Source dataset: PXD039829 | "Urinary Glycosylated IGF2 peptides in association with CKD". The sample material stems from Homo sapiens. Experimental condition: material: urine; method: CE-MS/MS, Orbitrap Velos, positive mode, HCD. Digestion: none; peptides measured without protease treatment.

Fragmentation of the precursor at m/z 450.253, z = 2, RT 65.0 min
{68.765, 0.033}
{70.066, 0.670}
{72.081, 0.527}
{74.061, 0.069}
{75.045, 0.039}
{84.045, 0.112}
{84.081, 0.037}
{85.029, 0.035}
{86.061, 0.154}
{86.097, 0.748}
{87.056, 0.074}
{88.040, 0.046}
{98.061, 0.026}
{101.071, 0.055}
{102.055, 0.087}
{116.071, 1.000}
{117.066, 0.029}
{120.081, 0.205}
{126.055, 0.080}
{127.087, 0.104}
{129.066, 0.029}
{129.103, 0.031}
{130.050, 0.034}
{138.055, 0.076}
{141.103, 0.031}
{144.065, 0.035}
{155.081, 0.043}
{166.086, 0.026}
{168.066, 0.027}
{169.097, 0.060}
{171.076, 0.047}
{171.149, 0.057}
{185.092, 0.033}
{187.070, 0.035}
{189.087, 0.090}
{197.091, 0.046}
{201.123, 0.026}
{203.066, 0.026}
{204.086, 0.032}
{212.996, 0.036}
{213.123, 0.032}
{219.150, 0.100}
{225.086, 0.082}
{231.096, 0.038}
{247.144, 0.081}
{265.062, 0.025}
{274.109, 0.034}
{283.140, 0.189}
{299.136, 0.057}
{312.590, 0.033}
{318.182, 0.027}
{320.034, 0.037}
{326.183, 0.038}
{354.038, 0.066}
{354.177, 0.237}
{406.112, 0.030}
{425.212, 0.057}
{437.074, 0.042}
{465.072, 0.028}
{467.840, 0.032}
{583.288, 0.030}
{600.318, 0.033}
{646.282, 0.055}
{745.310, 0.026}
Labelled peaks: none made
Hits: unknown